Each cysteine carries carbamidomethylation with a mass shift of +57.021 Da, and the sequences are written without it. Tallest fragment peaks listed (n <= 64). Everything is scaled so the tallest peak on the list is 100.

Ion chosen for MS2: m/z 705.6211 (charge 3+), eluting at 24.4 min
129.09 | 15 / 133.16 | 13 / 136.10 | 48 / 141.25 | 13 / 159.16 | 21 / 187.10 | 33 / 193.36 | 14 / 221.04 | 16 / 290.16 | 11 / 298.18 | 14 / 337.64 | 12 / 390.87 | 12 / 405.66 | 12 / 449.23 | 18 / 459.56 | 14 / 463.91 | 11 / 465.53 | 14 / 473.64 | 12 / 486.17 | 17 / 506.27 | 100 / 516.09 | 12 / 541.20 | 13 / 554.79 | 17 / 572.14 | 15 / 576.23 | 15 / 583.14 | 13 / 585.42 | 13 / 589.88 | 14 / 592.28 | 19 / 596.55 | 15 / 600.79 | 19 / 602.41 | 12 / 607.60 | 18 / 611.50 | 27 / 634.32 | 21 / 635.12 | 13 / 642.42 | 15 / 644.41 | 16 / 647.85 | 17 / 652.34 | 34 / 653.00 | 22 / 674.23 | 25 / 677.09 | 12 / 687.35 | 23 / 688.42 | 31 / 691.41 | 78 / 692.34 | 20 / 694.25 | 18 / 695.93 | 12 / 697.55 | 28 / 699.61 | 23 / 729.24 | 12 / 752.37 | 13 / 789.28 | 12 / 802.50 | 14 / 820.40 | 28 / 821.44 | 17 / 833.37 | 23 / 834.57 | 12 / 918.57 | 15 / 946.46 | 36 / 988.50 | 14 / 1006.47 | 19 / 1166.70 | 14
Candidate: DACENKDIYGEEGQGNCR (prob. 99%)
Mods: only the fixed ones
Theoretical neutral mass: 2113.8429 Da
Matched intensity: 38%
Backbone bonds with an ion: 9 of 17
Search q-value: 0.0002
Identified fragments:
129.09 | 15 unknown / 133.16 | 13 unknown / 136.10 | 48 Imm-Y / 141.25 | 13 unknown / 159.16 | 21 a2 / 187.10 | 33 b2 / 193.36 | 14 unknown / 221.04 | 16 unknown / 290.16 | 11 unknown / 298.18 | 14 unknown / 337.64 | 12 unknown / 390.87 | 12 unknown / 405.66 | 12 unknown / 449.23 | 18 y3 / 459.56 | 14 unknown / 463.91 | 11 unknown / 465.53 | 14 unknown / 473.64 | 12 unknown / 486.17 | 17 unknown / 506.27 | 100 y4 / 516.09 | 12 unknown / 541.20 | 13 unknown / 554.79 | 17 unknown / 572.14 | 15 unknown / 576.23 | 15 unknown / 583.14 | 13 unknown / 585.42 | 13 y10^2 / 589.88 | 14 unknown / 592.28 | 19 unknown / 596.55 | 15 unknown / 600.79 | 19 unknown / 602.41 | 12 unknown / 607.60 | 18 unknown / 611.50 | 27 unknown / 634.32 | 21 y5 / 635.12 | 13 unknown / 642.42 | 15 unknown / 644.41 | 16 unknown / 647.85 | 17 unknown / 652.34 | 34 unknown / 653.00 | 22 unknown / 674.23 | 25 unknown / 677.09 | 12 unknown / 687.35 | 23 unknown / 688.42 | 31 unknown / 691.41 | 78 y6 / 692.34 | 20 y6 isotope / 694.25 | 18 unknown / 695.93 | 12 unknown / 697.55 | 28 unknown / 699.61 | 23 unknown / 729.24 | 12 unknown / 752.37 | 13 unknown / 789.28 | 12 unknown / 802.50 | 14 unknown / 820.40 | 28 y7 / 821.44 | 17 y7 isotope / 833.37 | 23 b7 / 834.57 | 12 b7 isotope / 918.57 | 15 unknown / 946.46 | 36 b8 / 988.50 | 14 unknown / 1006.47 | 19 y9 / 1166.70 | 14 unknown

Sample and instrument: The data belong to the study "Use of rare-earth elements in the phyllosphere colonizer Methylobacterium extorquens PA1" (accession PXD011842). Sample from Methylorubrum extorquens PA1. Experimental condition: strain: PA1; material: bacterial cells. The peptides result from digestion with trypsin. Instrument: Orbitrap Fusion, HCD. The fragment scans are low resolution (about ±0.5 m/z).